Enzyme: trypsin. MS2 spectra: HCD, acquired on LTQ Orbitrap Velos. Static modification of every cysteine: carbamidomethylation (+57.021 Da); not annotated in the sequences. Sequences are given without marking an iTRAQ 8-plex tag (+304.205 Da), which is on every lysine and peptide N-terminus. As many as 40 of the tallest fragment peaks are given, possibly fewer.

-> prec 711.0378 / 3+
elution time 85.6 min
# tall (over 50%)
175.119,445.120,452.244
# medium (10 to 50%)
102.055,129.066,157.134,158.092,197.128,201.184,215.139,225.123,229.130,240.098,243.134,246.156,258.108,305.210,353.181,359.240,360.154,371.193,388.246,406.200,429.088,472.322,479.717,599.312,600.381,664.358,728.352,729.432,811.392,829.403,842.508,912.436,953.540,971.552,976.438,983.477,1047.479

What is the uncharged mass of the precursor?
2130.092 Da, the result of (m/z minus 1.00728) times 3.

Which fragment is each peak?
175.119 [y1+ +R]; 246.156 [y2+ +A]; 359.240 [y3+ +L]; 472.322 [y4+ +L]; 600.381 [y5+ +Q]; 729.432 [y6+ +E]; 842.508 [y7+ +I]; 971.552 [y8+ +E]; 452.244 [b1+ +M[+15.9949]]; 599.312 [b2+ +F]; 728.352 [b3+ +E]; 829.403 [b4+ +T]; 976.438 [b5+ +M[+15.9949]]; 1047.479 [b6+ +A]; 158.092 [y1-NH3+]; 229.130 [y2-NH3+]; 953.540 [y8-H2O+]; 664.358 [b3-CH4SO+]; 811.392 [b4-H2O+]; 912.436 [b5-CH4SO+]; 983.477 [b6-CH4SO+]; 215.139 [IE-CO internal]; 225.123 [IE-H2O internal]; 240.098 [EQ-H2O internal]; 243.134 [IE internal]; 258.108 [EQ internal]; 353.181 [IEQ-H2O internal]; 371.193 [IEQ internal]; 102.055 [immonium E]; 305.210 [cleaved tag]

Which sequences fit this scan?
M[+15.9949]FETM[+15.9949]AIEIEQLLAR
P(correct): 0.99

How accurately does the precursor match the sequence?
m/z (calc) = 711.0409; error = -4.3 ppm.

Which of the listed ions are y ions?
y1, y2, y3, y4, y5, y6, y7 and y8.

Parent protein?
Golgi SNAP receptor complex member 1 (Gosr1, Q62931, Rattus norvegicus), residues 66 to 80.